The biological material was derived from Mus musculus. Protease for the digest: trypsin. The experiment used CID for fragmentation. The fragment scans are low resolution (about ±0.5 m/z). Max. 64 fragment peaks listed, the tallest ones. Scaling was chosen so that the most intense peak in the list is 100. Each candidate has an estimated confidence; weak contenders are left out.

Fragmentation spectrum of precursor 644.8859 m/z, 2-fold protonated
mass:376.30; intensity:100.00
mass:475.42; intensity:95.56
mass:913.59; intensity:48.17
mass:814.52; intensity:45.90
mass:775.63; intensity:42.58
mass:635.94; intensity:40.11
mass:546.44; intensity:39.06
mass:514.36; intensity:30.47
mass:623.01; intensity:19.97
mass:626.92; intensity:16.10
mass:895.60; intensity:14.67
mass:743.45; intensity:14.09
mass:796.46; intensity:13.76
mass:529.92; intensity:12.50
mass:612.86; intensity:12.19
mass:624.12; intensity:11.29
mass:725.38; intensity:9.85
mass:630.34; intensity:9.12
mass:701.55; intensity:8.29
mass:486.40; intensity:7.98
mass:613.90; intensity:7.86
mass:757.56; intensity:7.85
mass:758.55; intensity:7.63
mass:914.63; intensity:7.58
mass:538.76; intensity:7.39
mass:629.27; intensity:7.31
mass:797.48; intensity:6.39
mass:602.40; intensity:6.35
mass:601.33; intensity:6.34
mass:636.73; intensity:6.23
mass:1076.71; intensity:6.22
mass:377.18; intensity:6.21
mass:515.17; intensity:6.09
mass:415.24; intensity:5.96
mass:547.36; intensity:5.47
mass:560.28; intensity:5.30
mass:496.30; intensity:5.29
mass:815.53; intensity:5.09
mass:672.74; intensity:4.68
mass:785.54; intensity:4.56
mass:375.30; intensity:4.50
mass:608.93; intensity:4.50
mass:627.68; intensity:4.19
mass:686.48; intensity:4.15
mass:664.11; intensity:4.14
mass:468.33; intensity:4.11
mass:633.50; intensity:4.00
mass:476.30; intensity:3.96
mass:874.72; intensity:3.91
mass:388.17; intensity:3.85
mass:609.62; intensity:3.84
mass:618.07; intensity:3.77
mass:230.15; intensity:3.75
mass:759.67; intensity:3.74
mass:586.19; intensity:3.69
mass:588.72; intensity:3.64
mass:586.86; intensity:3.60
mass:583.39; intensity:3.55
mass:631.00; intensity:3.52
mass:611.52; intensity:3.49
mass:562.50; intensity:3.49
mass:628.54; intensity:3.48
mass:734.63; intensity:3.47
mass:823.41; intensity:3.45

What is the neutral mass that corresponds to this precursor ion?
1287.757 Da; that is (m/z − 1.00728) times 2.

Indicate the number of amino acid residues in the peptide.
It contains 10 residues.

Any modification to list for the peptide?
Yes, record a TMT 6/10/11-plex tag on K10.

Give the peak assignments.
376.30 [y1], 475.42 [y2], 546.44 [y3], 775.63 [y5], 874.72 [y6], 1076.71 [y8], 415.24 [b4], 514.36 [b5], 743.45 [b7], 814.52 [b8], 913.59 [b9], 757.56 [y5-H2O], 529.92 [y8-H2O²⁺], 496.30 [b5-H2O], 725.38 [b7-H2O], 796.46 [b8-H2O], 895.60 [b9-H2O], 635.94 [parent-H2O²⁺], 377.18 [y1 iso1], 476.30 [y2 iso1], 515.17 [b5 iso1], 547.36 [y3 iso1], 815.53 [b8 iso1], 914.63 [b9 iso1]

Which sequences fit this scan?
LVSDVQTAVK[+229.1629] (confidence 0.99)

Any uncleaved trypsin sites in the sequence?
Missed sites: 0.

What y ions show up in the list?
y1, y2, y3, y5, y6 and y8.

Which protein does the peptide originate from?
Prosaposin (Psap, Q61207), residues 203 to 212.

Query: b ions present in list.
b4, b5, b7, b8 and b9.